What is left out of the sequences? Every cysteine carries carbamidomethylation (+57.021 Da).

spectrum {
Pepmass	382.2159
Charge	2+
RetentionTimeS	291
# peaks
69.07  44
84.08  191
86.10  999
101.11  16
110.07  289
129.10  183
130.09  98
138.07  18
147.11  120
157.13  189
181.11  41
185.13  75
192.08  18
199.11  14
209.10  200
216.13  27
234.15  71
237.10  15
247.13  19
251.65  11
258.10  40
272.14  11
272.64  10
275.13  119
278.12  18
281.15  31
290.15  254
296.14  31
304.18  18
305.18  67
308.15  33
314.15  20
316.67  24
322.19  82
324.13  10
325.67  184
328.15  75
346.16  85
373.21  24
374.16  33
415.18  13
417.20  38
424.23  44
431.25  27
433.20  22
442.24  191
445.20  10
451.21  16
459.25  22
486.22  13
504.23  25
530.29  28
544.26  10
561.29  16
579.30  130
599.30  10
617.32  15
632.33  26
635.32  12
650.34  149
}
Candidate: IAHHASK
Reliability: confident
Modified residues: none | Intensity explained: 90% | Bond coverage: 6 of 6 | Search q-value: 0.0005 | Neutral mass: 762.417 Da
Peaks accounted for:
m/z 86.10: Imm-L/I
m/z 110.07: Imm-H
m/z 290.15: y5^2
m/z 209.10: internal AH
m/z 442.24: y4
m/z 84.08: Imm-K-NH3
m/z 157.13: a2
m/z 325.67: y6^2
m/z 129.10: y1-H2O
m/z 650.34: y6
m/z 579.30: y5
m/z 147.11: y1
m/z 275.13: internal HH
m/z 130.09: y1-NH3
m/z 346.16: internal AHH
m/z 322.19: b3
m/z 185.13: b2
m/z 234.15: y2
m/z 305.18: y3
m/z 424.23: y4-H2O
m/z 181.11: internal AH-CO
m/z 417.20: internal AHHA
m/z 281.15: y5-H2O^2
m/z 296.14: internal HAS
m/z 530.29: b5
m/z 216.13: y2-H2O
m/z 431.25: a4
m/z 632.33: y6-H2O
m/z 373.21: p-H2O^2
m/z 316.67: y6-H2O^2
m/z 433.20: internal HHAS
m/z 459.25: b4
m/z 247.13: internal HH-CO
m/z 304.18: b3-H2O
m/z 278.12: internal HAS-H2O
m/z 101.11: Imm-K
m/z 561.29: y5-H2O
m/z 617.32: b6
m/z 599.30: b6-H2O

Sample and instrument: enzyme=trypsin. Fragmented using HCD.